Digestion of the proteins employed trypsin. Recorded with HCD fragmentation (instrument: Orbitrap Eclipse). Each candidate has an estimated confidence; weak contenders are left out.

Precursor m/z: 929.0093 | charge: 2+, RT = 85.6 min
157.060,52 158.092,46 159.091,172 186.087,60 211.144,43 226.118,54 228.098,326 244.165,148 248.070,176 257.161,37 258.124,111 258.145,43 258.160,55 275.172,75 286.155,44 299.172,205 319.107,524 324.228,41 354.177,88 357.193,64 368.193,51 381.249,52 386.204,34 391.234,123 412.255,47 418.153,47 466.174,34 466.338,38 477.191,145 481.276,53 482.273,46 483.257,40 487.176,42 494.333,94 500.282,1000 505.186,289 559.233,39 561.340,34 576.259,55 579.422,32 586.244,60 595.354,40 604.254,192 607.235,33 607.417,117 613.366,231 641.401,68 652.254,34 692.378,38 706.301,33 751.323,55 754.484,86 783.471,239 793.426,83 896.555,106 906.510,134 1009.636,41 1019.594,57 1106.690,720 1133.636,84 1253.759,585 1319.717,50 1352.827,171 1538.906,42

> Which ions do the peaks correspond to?
159.09  immonium W
211.14  int PL
226.12  int PQ
248.07  b2
257.16  y2-H2O
258.12  int AW
258.15  y2-NH3
258.16  int WV-CO
275.17  y2
286.16  int WV
319.11  b3
324.23  int PLL
354.18  int PQQ
357.19  int AWV
381.25  int PLLG
386.20  y3-NH3
418.15  int C[+57.0215]AW
477.19  a4
482.27  y4-H2O
483.26  y4-NH3
487.18  b4-H2O
494.33  int PLLGI
500.28  y4
505.19  b4
576.26  a5
586.24  b5-H2O
604.25  b5
607.42  int PLLGIL
613.37  y5
751.32  b6
783.47  y7
896.56  y8
1009.64  y9
1106.69  y10
1253.76  y11
1352.83  y12
1538.91  y13

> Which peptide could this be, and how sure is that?
SC[+57.0215]AWVFPLLGILPQQK, 0.99

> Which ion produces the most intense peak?
Ion y4 is the peak at m/z 500.282: the last 4 residues (PQQK), charge 1+.

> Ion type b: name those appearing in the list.
b2, b3, b4, b5 and b6.

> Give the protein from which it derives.
Elongation factor 1-gamma (eEF1gamma, Q9NJH0), residues 108 to 123.